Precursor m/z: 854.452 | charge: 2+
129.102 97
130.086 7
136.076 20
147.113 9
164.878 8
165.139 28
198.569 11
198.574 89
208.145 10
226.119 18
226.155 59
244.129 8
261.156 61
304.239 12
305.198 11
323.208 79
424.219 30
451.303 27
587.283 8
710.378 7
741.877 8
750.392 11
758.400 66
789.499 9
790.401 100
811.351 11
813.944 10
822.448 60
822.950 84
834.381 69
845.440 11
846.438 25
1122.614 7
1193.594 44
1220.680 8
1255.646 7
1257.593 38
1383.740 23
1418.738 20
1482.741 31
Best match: KPPKPQLM[Oxidation]ANYYNK
How sure: 0.99
Competing matches: none close
Formula: C78H122N20O21S | Theoretical neutral mass: 1706.8814 Da | Intensity explained: 76% | Bond coverage: 9 of 13 | From protein: Eukaryotic translation initiation factor 3 subunit A (EIF3A, Q14152) | Residues: 265-278 | Taxon: Homo sapiens | Observed mass: 1706.889 Da | Order not fixed by the main ion series: P5-L7, M8-N10
Fragment matches: 147.113: y1; 261.156: y2; 424.219: y3; 587.283: y4; 1257.593: y10; 1482.741: y12; 741.877: y12 2+; 790.401: y13 2+; 226.155: b2; 323.208: b3; 451.303: b4; 789.499: b7; 129.102: y1-H2O; 130.086: y1-NH3; 244.129: y2-NH3; 1193.594: y10-CH4SO; 1418.738: y12-CH4SO; 758.400: y13-CH4SO 2+; 208.145: b2-H2O; 305.198: b3-H2O; 1220.680: b11-CH4SO; 1383.740: b12-CH4SO; 822.448: precursor-CH4SO 2+; 845.440: precursor-H2O 2+; 226.119: PQ internal; 136.076: Y immonium; 822.950: precursor-CH4SO 2+ 13C

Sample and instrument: The sample material stems from Homo sapiens. Experimental condition: strain: HEK293; material: cells; fraction: 06. Enzymatic digestion was performed using trypsin. How were the ions fragmented? By HCD.